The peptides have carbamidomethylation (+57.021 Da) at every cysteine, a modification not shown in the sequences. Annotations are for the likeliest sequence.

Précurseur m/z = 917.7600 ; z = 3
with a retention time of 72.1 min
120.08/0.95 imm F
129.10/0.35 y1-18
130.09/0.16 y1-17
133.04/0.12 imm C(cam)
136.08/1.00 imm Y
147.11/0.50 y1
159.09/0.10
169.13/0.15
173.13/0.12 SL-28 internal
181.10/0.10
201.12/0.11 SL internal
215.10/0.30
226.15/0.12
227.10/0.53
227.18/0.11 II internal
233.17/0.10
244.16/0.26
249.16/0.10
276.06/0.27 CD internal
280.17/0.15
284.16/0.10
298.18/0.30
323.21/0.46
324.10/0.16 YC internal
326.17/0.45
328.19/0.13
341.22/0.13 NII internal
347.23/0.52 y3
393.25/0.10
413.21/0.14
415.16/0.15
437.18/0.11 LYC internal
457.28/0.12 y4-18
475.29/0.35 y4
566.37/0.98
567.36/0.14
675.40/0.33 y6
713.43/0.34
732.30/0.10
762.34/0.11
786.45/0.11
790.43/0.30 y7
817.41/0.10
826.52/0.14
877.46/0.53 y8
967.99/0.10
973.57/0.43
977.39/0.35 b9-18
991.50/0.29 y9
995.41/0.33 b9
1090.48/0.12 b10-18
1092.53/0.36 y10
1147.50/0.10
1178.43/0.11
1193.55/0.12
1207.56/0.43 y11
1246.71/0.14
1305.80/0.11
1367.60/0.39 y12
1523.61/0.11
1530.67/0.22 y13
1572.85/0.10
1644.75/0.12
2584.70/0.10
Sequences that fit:
1) ESFSMAN[+0.9840]NIILYCDTNSDSLQSLK - 0.60
2) ESFSMANN[+0.9840]IILYCDTNSDSLQSLK - 0.35
These differ only in where the modification sits.
From protein: Mitogen-activated protein kinase kinase kinase 5 (MAP3K5, Q99683) | Position in protein: 173-196 | Species: Homo sapiens | Observed mass: 2750.258 Da

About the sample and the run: This sample is of Homo sapiens origin. The enzyme used for digestion was trypsin. Peptide fragmentation: HCD.